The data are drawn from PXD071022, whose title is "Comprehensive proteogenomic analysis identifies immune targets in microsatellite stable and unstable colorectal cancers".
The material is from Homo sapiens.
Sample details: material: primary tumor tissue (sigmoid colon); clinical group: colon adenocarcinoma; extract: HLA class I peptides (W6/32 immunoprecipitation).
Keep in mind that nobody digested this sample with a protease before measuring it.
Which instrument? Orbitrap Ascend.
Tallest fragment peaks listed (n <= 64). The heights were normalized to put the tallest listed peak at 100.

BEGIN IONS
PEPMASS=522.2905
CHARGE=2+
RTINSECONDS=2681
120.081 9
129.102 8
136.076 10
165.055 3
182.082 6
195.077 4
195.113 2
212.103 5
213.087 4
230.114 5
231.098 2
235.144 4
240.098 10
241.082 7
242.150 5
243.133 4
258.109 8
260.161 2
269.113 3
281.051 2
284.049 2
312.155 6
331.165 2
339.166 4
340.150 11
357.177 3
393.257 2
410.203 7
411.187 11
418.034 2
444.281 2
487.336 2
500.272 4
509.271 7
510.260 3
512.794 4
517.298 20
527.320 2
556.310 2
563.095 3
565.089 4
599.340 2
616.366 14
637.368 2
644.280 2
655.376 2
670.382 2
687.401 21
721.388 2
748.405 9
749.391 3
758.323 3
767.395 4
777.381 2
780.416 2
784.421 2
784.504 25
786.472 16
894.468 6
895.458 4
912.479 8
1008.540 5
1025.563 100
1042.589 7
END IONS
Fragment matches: 260.161 y2 +QL, 517.298 y4 +KE, 616.366 y5 +V, 687.401 y6 +A, 786.472 y7 +V, 258.109 b2 +QE, 357.177 b3 +V, 655.376 b6 +AVK, 784.421 b7 +E, 912.479 b8 +Q, 242.150 y2-H2O, 243.133 y2-NH3, 500.272 y4-NH3, 599.340 y5-NH3, 670.382 y6-NH3, 240.098 b2-H2O, 241.082 b2-NH3, 339.166 b3-H2O, 340.150 b3-NH3, 410.203 b4-H2O, 411.187 b4-NH3, 509.271 b5-H2O, 510.260 b5-NH3, 637.368 b6-H2O, 767.395 b7-NH3, 894.468 b8-H2O, 895.458 b8-NH3, 230.114 a2
ID: QEVAVKEQL
Probability: 0.99
Elemental formula: C45H78N12O16
Calculated mass: 1042.5659 Da
Mass error: +0.5 ppm
Matched intensity: 43%
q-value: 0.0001
Protein: Kinesin-like protein KIF13B (KIF13B, Q9NQT8)
Position in protein: 1361-1369